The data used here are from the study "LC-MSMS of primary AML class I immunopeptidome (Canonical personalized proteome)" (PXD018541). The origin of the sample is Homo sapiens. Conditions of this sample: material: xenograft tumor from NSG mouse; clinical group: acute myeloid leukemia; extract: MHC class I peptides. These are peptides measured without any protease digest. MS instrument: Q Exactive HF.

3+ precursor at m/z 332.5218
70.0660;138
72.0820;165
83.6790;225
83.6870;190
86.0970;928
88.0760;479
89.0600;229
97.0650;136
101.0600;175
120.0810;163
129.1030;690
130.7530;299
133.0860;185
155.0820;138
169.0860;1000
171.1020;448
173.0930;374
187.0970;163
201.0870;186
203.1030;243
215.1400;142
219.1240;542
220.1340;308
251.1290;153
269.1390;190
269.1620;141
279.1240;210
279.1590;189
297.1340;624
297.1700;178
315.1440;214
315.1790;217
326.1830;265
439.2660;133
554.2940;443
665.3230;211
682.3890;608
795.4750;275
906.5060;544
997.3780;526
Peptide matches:
- AEIKDIGHL (99%)
PTMs: none; Calculated monoisotopic mass: 994.5447 Da; Error: -1.2 ppm; Share of listed intensity explained: 33%; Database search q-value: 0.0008; Source protein: RING finger protein 227 (RNF227, A6NIN4); Location: 177-185; Organism: Homo sapiens; Neutral mass: 994.544 Da
Annotation: 86.0970: Imm-L/I, 682.3890: y6, 906.5060: y8-H2O, 554.2940: y5, 173.0930: a2, 220.1340: y4^2, 795.4750: y7, 326.1830: y3, 201.0870: b2, 269.1620: y2, 439.2660: y4